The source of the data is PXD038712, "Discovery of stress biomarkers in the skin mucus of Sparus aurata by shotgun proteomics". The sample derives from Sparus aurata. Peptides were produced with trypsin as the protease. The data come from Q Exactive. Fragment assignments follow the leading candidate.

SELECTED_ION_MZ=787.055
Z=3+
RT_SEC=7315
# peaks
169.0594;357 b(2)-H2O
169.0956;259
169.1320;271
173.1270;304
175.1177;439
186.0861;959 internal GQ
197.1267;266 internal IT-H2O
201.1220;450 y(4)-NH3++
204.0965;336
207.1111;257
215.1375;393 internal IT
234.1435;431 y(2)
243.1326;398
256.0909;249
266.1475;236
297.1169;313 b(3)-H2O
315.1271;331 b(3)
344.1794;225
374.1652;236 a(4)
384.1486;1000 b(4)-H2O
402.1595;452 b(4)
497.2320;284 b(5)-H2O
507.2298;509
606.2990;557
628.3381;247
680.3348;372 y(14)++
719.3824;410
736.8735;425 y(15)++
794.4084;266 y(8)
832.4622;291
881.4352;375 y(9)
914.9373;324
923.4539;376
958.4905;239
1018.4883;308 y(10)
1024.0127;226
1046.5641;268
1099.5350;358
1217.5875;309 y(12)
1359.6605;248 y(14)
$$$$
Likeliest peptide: [Acetyl]-SGQSITDRIAAAQHSMTGSAISK (85%) / anything else (15%)
Modified residues: acetylation on the N-terminus
Chemical formula: C96H163N31O36S
Calculated monoisotopic mass: 2358.1598 Da
Bonds covered: 9 of 22
Order not shown by the fragments: S1-Q3, I5-R8, A12-Q13, M16-I21, S22-K23